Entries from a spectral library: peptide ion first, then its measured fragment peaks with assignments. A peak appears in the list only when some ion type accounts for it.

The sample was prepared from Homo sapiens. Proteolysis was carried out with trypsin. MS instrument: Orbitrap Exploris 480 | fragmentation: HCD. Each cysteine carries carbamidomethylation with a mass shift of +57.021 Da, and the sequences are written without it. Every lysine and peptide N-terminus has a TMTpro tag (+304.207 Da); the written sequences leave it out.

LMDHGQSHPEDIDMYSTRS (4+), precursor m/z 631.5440
110.071 100 imm H
136.076 29 imm Y
245.124 7 y2-NH3
305.214 11 whole tag
342.129 28 int(PED)
363.199 7 y3
401.216 7 b4(2+)
410.177 7 int(HGQS)
418.298 19 b1
429.726 12 b5(2+)
450.230 27 y4
493.755 17 b6(2+)
517.910 9 b11(3+)
528.266 12 b7-H2O(2+)
537.272 12 b7(2+)
549.339 8 b2
596.796 10 b8-H2O(2+)
605.801 12 b8(2+)
613.294 34 y5
664.366 41 b3
744.334 32 y6
776.362 7 b11(2+)
859.361 26 y7
890.416 7 b13(2+)
972.445 10 y8
1087.472 15 y9
1216.519 7 y10
1313.570 9 y11
Certainty: 0.99

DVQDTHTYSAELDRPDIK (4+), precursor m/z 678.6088
110.071 30 imm H
136.076 4 imm Y
305.214 31 whole tag
420.241 9 b1
451.320 100 y1
519.310 3 b2
551.283 3 b7(2+)
564.404 3 y2
661.422 8 y3-H2O
724.407 2 y10(2+)
762.394 8 b4
805.939 3 y11(2+)
845.433 2 b5-H2O
856.464 3 y12(2+)
863.444 6 b5
Certainty: 0.99

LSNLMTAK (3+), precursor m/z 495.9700
145.097 9 int(TA-CO)
173.092 4 int(TA)
202.082 2 int(SN)
205.100 2 int(MT-CO)
215.085 3 int(MT-H2O)
233.095 3 int(MT)
305.214 16 whole tag
390.303 5 a1
418.298 21 b1
451.320 47 y1
487.320 9 b2-H2O
505.330 17 b2
522.357 32 y2
591.378 14 a3
601.363 10 b3-H2O
605.393 2 y3-H2O
619.373 100 b3
623.404 31 y3
704.462 16 a4
732.457 33 b4
736.433 4 y4-H2O
754.445 4 y4
863.497 2 b5
Certainty: 0.99

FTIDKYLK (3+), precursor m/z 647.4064
120.081 22 imm F
136.076 13 imm Y
305.214 41 whole tag
451.319 100 y1
452.283 10 b1
553.329 6 b2
564.403 43 y2
781.442 11 b4
Certainty: 0.98

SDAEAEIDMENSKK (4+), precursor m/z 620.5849
201.087 25 int(AE)
229.118 7 int(ID)
305.214 23 whole tag
392.246 6 b1
442.314 20 y2(2+)
451.320 52 y1
485.830 17 y3(2+)
507.273 34 b2
542.852 37 y4(2+)
578.310 50 b3
598.367 7 y5-H2O(2+)
598.861 6 y5-NH3(2+)
607.373 23 y5(2+)
672.894 17 y6(2+)
679.357 12 a4
707.353 100 b4
721.896 6 y7-NH3(2+)
730.407 25 y7(2+)
778.390 58 b5
786.948 6 y8(2+)
879.438 8 a6
907.432 67 b6
1135.542 10 b8
Certainty: 0.99

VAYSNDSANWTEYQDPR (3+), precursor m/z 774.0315
112.087 2 imm R-NH3
136.076 17 imm Y
158.092 2 y1-NH3
159.077 2 int(SA)
159.092 24 imm W
175.119 17 y1
186.087 2 int(AN)
202.082 3 int(SN)
230.077 2 int(ND)
231.097 1 int(TE)
254.161 3 y2-H2O
255.145 7 y2-NH3
272.172 100 y2
273.135 2 int(NW-CO)
299.099 2 int(SND-H2O)
301.130 1 int(NW)
305.214 4 whole tag
317.109 3 int(SND)
370.172 5 y3-NH3
376.288 5 a1
404.283 17 b1
407.156 1 int(YQD)
475.320 28 b2
515.256 1 y4
610.388 4 a3
638.383 20 b3
678.321 4 y5
707.404 3 b4-H2O
725.415 8 b4
807.363 4 y6
839.458 3 b5
908.411 9 y7
954.486 5 b6
1023.507 2 b7-H2O
1041.518 3 b7
1112.556 2 b8
1208.529 2 y9
1209.535 2 y9 M+1
1226.598 3 b9
Certainty: 0.99